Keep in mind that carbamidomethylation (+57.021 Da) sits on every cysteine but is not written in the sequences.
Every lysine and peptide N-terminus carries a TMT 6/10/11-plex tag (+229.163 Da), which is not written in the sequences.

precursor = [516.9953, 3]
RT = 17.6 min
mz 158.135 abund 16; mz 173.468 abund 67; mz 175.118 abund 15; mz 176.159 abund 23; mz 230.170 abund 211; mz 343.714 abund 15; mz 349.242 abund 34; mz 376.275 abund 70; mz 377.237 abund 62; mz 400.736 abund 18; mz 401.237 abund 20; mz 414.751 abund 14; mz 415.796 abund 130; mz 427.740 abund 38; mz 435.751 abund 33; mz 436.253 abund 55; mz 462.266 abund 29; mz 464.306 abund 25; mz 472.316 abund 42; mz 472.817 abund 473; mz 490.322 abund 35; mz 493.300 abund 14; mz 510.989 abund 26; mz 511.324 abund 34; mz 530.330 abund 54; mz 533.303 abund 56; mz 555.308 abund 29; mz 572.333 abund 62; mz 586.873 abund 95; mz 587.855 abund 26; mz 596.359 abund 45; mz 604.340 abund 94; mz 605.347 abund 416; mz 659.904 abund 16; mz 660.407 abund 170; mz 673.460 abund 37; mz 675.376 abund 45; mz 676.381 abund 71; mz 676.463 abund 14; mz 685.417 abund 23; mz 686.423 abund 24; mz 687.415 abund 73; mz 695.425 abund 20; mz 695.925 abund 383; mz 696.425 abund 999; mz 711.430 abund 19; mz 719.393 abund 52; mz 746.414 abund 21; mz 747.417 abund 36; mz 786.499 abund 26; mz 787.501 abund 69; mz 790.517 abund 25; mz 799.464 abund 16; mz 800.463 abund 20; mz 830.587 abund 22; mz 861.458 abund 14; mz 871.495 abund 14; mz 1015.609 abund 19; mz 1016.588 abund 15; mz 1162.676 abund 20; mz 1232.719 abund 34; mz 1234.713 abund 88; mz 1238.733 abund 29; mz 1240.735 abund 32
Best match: FLDNPKK (prob. 0.99)
Molecular formula: C64[13C]12H124N13[15N]3O17
Bonds covered: 5 of 6
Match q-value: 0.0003
Protein match: Calnexin-like protein (CTHT_0053590, G0SBH4)
Residues: 474-480
Protein's organism: Chaetomium thermophilum
Observed mass: 1547.964 Da
Peak assignments:
ion	m/z
y1	376.275
y3	830.587
y3 2+	415.796
y4 2+	472.817
y5 2+	530.330
y6 2+	586.873
b1	377.237
b2	490.322
b3	605.347
b4	719.393
y4-NH3 2+	464.306
b2-H2O	472.316
a1	349.242
precursor-H2O 3+	510.989
precursor-NH3 3+	511.324
cleaved tag	230.170

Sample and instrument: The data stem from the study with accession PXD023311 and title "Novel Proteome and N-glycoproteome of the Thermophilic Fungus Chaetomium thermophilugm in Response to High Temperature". The sample was taken from Thermochaetoides thermophila. Conditions of this sample: strain: CGMCC 3.17990; material: mycelium; medium: CCM medium; time: 3 days growth; temperature: 30, 50 and 55 °C mixed in one TMT set; fraction: 1. Digestion enzyme: trypsin. Run on Q Exactive Plus, fragmented with HCD.